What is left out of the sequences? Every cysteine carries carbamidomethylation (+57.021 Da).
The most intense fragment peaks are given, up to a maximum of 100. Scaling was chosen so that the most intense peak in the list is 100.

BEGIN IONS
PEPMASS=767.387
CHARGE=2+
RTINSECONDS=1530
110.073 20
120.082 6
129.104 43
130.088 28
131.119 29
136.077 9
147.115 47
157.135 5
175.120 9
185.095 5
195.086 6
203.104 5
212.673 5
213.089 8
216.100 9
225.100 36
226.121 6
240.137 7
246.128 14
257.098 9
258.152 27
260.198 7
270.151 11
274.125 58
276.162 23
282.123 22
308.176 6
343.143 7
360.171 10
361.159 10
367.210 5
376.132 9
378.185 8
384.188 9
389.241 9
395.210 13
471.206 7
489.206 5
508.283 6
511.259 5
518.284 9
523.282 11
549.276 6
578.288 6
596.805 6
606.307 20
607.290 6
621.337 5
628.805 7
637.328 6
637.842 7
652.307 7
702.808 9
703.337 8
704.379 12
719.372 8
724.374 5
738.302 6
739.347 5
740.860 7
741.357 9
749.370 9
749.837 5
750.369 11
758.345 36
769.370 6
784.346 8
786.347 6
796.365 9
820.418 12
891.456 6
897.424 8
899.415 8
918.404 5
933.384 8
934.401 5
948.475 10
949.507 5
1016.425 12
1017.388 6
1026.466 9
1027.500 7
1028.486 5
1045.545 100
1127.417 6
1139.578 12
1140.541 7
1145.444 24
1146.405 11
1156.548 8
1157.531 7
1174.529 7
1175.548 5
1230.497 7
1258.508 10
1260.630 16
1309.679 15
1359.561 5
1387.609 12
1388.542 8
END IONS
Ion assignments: 129.104 [y(1)-H2O], 130.088 [y(1)-NH3], 147.115 [y(1)], 226.121 [int(PGA)], 246.128 [a(2)], 260.198 [y(2)], 274.125 [b(2)], 343.143 [b(3)-H2O], 361.159 [b(3)], 376.132 [int(CSQ)], 389.241 [y(3)], 471.206 [b(4)-H2O], 489.206 [b(4)], 549.276 [y(4)], 578.288 [y(11)-H2O²⁺], 719.372 [y(6)], 820.418 [y(7)], 891.456 [y(8)], 948.475 [y(9)], 1045.545 [y(10)], 1156.548 [y(11)-NH3], 1260.630 [y(12)], 1387.609 [b(13)]
Sequences that fit:
1. LCSQPGATIGCEIK | 99%
Elemental formula: C63H108N18O22S2 | Calculated monoisotopic mass: 1532.7327 Da | Matched intensity: 37% | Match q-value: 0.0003 | Source protein: PHD finger protein 6 (PHF6, Q8IWS0) | Position in protein: 282-295 | Organism: Homo sapiens | Termini: one end was not made by the enzyme | Residues the ladder does not order: L1-C2, I9-G10

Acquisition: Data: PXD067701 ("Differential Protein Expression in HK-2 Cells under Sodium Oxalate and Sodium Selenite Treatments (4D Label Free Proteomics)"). Source species: Homo sapiens. The sample: strain: HK-2; material: cells; treatment: sodium oxalate. Protease: trypsin. Precursors were fragmented using HCD; instrument: Q Exactive.